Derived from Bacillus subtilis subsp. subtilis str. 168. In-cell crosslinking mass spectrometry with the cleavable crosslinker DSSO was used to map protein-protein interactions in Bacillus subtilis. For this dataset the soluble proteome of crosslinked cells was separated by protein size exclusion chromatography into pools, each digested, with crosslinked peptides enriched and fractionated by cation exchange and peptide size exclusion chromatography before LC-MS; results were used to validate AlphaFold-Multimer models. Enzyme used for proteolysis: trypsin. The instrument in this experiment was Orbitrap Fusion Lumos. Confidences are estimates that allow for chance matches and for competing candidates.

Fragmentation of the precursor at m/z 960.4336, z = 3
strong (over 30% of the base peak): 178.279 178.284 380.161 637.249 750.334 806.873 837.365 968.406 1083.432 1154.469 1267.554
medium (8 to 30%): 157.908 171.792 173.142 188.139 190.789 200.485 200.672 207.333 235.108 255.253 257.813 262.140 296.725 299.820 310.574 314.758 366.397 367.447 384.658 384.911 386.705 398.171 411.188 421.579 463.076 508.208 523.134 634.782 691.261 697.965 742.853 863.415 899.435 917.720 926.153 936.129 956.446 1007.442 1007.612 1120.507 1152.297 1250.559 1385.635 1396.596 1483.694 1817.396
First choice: FSYIEETAKEEGVELADMSLEDMDK (firm)
Modifications: none
Formula: C123H191N27O48S2
Theoretical neutral mass: 2878.2776 Da
Precursor mass error: +0.5 ppm
Share of listed intensity explained: 49%
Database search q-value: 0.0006
Taxon: Bacillus subtilis
Precursor neutral mass: 2878.279 Da
Order taken from the database: F1-S2, I4-E5, E6-V13, D22-M23, D24-K25
Labelled peaks: b_2 = 235.11, y_2 = 262.14, b_3-H2O = 380.16, b_3 = 398.17, y_4 = 508.21, y_5 = 637.25, y_6 = 750.33, b_14^2 = 806.87, y_7 = 837.37, b_15^2 = 863.42, b_17^2 = 956.45, y_8 = 968.41, y_9 = 1083.43, y_20^2 = 1120.51, y_10 = 1154.47, y_11 = 1267.55, y_12 = 1396.60, b_13 = 1483.69